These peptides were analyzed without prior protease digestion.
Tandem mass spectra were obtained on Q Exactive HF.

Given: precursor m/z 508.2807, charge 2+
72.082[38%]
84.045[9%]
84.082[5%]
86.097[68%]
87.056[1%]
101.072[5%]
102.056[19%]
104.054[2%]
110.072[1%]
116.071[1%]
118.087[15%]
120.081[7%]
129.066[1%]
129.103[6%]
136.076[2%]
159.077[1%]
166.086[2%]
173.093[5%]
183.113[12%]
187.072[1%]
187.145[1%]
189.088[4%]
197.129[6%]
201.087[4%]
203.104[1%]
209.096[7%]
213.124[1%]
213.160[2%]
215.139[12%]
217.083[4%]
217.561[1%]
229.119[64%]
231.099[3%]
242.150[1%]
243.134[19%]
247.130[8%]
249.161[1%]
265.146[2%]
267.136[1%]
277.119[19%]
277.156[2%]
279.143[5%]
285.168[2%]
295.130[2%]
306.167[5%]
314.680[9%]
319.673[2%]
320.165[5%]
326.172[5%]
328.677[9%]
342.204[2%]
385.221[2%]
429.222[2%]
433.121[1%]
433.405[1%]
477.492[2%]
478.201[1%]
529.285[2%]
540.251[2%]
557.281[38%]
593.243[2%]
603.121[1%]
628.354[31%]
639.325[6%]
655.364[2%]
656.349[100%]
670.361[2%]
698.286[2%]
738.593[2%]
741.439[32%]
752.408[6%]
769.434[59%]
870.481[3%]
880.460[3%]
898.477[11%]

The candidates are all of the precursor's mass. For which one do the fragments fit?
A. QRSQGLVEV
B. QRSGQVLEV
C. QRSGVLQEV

QRSGQVLEV (B). Matching the b and y ions to the spectrum gives 9 for A, 11 for B and 7 for C.

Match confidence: 0.99
Labelled peaks:
  72.082 immonium V
  84.045 immonium E-H2O
  86.097 immonium L/I
  101.072 a1
  102.056 immonium E
  118.087 y1
  213.160 VL internal
  215.139 LE-CO internal
  229.119 y2-H2O
  243.134 LE internal
  247.130 y2
  279.143 b5++
  285.168 b2
  319.673 b6-H2O++
  320.165 b6-NH3++
  328.677 b6++
  342.204 y3-H2O
  385.221 b7++
  429.222 b4
  529.285 a5
  540.251 b5-NH3
  557.281 b5
  628.354 a6
  639.325 b6-NH3
  656.349 b6
  741.439 a7
  752.408 b7-NH3
  769.434 b7
  870.481 a8
  880.460 b8-H2O
  898.477 b8